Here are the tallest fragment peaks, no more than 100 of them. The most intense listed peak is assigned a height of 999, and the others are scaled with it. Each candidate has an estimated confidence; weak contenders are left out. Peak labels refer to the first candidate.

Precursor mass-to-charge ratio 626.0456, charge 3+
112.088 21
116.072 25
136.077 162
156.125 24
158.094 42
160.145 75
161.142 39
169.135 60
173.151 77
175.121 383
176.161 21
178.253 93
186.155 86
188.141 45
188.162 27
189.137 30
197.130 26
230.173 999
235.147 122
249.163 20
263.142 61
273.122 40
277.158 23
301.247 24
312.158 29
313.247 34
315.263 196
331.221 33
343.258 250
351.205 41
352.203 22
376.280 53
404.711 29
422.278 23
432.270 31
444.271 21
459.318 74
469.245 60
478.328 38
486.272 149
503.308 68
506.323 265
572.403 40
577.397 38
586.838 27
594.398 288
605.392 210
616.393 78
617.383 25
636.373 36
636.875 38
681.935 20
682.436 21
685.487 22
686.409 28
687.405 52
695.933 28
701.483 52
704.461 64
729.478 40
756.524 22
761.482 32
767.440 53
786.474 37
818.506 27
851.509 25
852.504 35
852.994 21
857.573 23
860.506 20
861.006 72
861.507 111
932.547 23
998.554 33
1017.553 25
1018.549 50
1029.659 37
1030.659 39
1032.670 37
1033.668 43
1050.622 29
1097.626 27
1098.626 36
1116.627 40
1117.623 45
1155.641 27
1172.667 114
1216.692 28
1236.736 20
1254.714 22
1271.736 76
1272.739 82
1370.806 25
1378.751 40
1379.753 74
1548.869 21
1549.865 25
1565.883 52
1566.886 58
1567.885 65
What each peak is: 175.121 y1 +R | 486.272 y4 +PVD | 1172.667 y9 | 586.838 y9^2+ | 1271.736 y10 +V | 636.373 y10^2+ | 1370.806 y11 +V | 767.440 y12^2+ +Y | 343.258 b1 +[+229.1629]-I | 506.323 b2 +Y | 605.392 b3 +V | 704.461 b4 +V | 761.482 b5 +G | 818.506 b6 +G | 932.547 b7 +N | 695.933 b9^2+ +TK[+229.1629] | 851.509 b12^2+ +PVD | 158.094 y1-NH3 | 273.122 y2-NH3 | 469.245 y4-NH3 | 1098.626 y8-NH3 | 1155.641 y9-NH3 | 1254.714 y10-NH3 | 315.263 a1 | 478.328 a2 | 577.397 a3 | 312.158 internal-PVD | 112.088 imm. R-NH3 | 136.077 imm. Y | 230.173 tag ion | 636.875 y10^2+ iso1 | 1272.739 y10 iso1
Proposed peptide: [+229.1629]-IYVVGGNTK[+229.1629]PVDR [very strong, 99%]
Mods: a TMT 6/10/11-plex tag on the N-terminus and a TMT 6/10/11-plex tag on K9
Error: +8.8 ppm
Cleavages seen: 9 of 12
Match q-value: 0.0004
Source protein: N-acetylmuramoyl-L-alanine amidase (Dhaf_0822, B8FWZ9)
Protein positions: 216-228
Organism: Desulfitobacterium hafniense
Order taken from the database: T8-K9, P10-D12

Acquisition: The sample was sourced from Desulfitobacterium hafniense DCB-2. Experimental condition: strain: DCB-2; material: cells; extract: OFF-Gel peptide fraction; fraction: 12. Proteins were cut into peptides with trypsin. Run on Orbitrap Fusion Lumos, fragmented with HCD.